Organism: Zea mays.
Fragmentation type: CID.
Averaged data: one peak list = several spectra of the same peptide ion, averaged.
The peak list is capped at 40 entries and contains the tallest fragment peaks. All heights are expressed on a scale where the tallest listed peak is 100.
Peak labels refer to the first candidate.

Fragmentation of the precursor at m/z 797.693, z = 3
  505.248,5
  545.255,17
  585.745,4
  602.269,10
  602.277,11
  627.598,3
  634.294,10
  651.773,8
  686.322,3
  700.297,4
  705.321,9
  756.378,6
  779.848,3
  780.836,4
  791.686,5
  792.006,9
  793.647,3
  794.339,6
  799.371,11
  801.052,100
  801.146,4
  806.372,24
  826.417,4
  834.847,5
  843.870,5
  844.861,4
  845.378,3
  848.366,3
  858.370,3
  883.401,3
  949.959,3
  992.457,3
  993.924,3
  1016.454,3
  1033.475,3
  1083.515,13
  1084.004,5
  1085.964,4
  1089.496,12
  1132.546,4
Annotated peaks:
m/z 505.248: y4
m/z 545.255: y9++
m/z 585.745: b10-H2O++
m/z 602.277: y10++
m/z 634.294: y5
m/z 651.773: b11++
m/z 700.297: b12++
m/z 705.321: y6
m/z 791.686: parent-H2O+++
m/z 792.006: parent-NH3+++
m/z 806.372: y7
m/z 826.417: b7
m/z 834.847: b14-H2O++
m/z 843.870: b14++
m/z 992.457: y8
m/z 1089.496: y9
Peptide call: RPDC(+57.02)LIADSC(+57.02)NPWTAEVC(+57.02)AR
Probability: 0.90
Matched intensity: 39%
Bonds covered: 8 of 19
Residues the ladder does not order: R1-A7, D8-C10, V17-R20